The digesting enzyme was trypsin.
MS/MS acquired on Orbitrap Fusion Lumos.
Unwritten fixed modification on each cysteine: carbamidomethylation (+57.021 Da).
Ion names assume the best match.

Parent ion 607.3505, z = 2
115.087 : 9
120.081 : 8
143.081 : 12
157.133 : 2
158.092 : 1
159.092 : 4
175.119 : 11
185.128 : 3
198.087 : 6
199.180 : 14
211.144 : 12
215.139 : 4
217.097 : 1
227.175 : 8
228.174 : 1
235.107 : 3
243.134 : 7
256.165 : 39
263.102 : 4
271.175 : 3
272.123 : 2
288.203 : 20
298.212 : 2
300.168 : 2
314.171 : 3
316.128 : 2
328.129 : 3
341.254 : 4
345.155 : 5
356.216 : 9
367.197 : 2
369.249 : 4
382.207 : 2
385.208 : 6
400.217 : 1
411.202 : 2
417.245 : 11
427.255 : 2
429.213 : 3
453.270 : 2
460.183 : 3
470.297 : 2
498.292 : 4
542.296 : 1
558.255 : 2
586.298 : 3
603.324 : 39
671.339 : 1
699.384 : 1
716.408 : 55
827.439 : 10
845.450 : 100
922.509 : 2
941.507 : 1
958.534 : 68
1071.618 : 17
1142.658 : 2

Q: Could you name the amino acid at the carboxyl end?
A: That is arginine (R).

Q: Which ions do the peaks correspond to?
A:
  175.119 y1+
  288.203 y2+
  417.245 y3+
  603.324 y4+
  716.408 y5+
  845.450 y6+
  958.534 y7+
  1071.618 y8+
  1142.658 y9+
  143.081 b2+
  256.165 b3+
  369.249 b4+
  498.292 b5+
  158.092 y1-NH3+
  271.175 y2-NH3+
  400.217 y3-NH3+
  586.298 y4-NH3+
  699.384 y5-NH3+
  827.439 y6-H2O+
  941.507 y7-NH3+
  115.087 a2+
  341.254 a4+
  470.297 a5+
  157.133 int. AL-CO
  185.128 int. AL
  199.180 int. LL-CO
  215.139 int. LE-CO
  227.175 int. LL
  243.134 int. LE
  298.212 int. ALL
  300.168 int. LW
  316.128 int. WE
  356.216 int. LLE
  411.202 int. ELW-H2O
  427.255 int. ALLE
  429.213 int. ELW
  542.296 int. LELW
  558.255 int. ELWE
  159.092 imm W

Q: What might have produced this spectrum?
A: AALLELWELR
Assignment confidence: very strong, 99%